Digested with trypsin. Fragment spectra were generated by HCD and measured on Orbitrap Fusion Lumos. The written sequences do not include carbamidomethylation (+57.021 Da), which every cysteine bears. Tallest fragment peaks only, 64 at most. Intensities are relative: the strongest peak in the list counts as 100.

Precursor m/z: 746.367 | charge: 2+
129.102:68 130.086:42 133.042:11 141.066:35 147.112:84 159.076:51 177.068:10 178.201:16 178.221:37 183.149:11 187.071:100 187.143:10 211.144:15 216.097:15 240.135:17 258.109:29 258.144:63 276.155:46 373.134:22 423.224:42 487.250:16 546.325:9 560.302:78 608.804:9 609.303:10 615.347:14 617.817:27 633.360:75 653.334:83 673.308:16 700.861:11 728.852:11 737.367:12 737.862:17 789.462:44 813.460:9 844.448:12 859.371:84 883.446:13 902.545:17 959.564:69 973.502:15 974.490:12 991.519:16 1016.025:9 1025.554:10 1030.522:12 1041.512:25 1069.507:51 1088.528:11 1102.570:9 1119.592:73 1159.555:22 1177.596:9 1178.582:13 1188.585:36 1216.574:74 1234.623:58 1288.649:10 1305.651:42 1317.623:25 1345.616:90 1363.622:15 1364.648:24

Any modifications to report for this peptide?
No modification to report.

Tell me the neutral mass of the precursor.
By the relation M = (m/z − 1.00728) × 2, M is 1490.719 Da.

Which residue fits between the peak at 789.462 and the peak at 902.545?
The match is leucine or isoleucine (L/I): gap 113.083, residue mass 113.084.

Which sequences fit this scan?
GEADCGLRPLFEK
Certainty: 0.99

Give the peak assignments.
y1-18 (129.102), y1-17 (130.086), imm. C(cam) (133.042), y1 (147.112), a2 (159.076), int(PL-28) (183.149), b2 (187.071), int(PL) (211.144), b3 (258.109), y2-18 (258.144), y2 (276.155), b4 (373.134), y3 (423.224), int(PLFE) (487.250), y9^2 (560.302), y10-17^2 (609.303), y5-18 (615.347), y10^2 (617.817), y5 (633.360), y11^2 (653.334), b12^2 (673.308), p-18^2 (737.367), p-18^2 iso1 (737.862), y6 (789.462), b8 (859.371), y7 (902.545), y8 (959.564), a10 (1041.512), b10 (1069.507), y9-17 (1102.570), y9 (1119.592), a11 (1188.585), b11 (1216.574), y10 (1234.623), y11 (1305.651), a12 (1317.623), b12 (1345.616)

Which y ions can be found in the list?
y1, y2, y3, y5, y6, y7, y8, y9, y10 and y11.